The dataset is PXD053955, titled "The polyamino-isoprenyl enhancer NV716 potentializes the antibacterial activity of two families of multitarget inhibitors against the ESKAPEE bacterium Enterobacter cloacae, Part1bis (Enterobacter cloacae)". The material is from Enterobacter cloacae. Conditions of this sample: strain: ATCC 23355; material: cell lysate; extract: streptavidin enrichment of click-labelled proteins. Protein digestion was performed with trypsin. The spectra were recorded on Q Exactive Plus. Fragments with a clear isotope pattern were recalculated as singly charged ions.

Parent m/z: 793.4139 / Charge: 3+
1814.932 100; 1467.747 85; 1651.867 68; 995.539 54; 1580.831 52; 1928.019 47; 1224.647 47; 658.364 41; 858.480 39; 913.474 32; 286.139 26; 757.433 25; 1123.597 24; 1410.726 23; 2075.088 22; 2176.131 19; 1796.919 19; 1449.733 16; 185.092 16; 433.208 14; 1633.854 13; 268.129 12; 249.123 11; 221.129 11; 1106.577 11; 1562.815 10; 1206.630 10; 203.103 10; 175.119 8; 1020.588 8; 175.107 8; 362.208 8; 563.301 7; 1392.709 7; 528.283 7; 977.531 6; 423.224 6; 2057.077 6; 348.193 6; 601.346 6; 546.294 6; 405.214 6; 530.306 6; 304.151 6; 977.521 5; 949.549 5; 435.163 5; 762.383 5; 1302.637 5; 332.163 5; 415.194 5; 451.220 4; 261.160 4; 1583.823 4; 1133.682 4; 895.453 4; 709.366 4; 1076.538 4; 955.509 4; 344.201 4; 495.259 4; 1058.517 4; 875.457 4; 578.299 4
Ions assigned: 175.119 [y1 +R], 530.306 [y4 +QNI], 601.346 [y5 +A], 658.364 [y6 +G], 757.433 [y7 +V], 858.480 [y8 +T], 995.539 [y9 +H], 1123.597 [y10 +Q], 1224.647 [y11 +T], 1410.726 [y12 +W], 1467.747 [y13 +G], 1580.831 [y14 +L], 1651.867 [y15 +A], 1814.932 [y16 +Y], 1928.019 [y17 +L], 2075.088 [y18 +F], 2176.131 [y19 +T], 203.103 [b2 +TT], 304.151 [b3 +T], 451.220 [b4 +F], 977.531 [y9-H2O], 1106.577 [y10-NH3], 1206.630 [y11-H2O], 1392.709 [y12-H2O], 1449.733 [y13-H2O], 1562.815 [y14-H2O], 1633.854 [y15-H2O], 1796.919 [y16-H2O], 955.509 [y17-H2O^2+], 2057.077 [y18-H2O], 185.092 [b2-H2O], 286.139 [b3-H2O], 433.208 [b4-H2O], 546.294 [b5-H2O], 175.107 [a2], 423.224 [a4], 221.129 [internal TF-CO], 249.123 [internal TF], 261.160 [internal FL], 348.193 [internal LYA], 362.208 [internal TFL], 405.214 [internal YALG], 495.259 [internal FLYA]
Assignment: TTTFLYALGWTQHTVGAQNIR [confident]
Molecular formula: C108H164N30O31; Theoretical neutral mass: 2377.2179 Da; Error: +0.8 ppm; Matched intensity: 87%; Precursor neutral mass: 2377.220 Da; Order not fixed by the main ion series: Q18-I20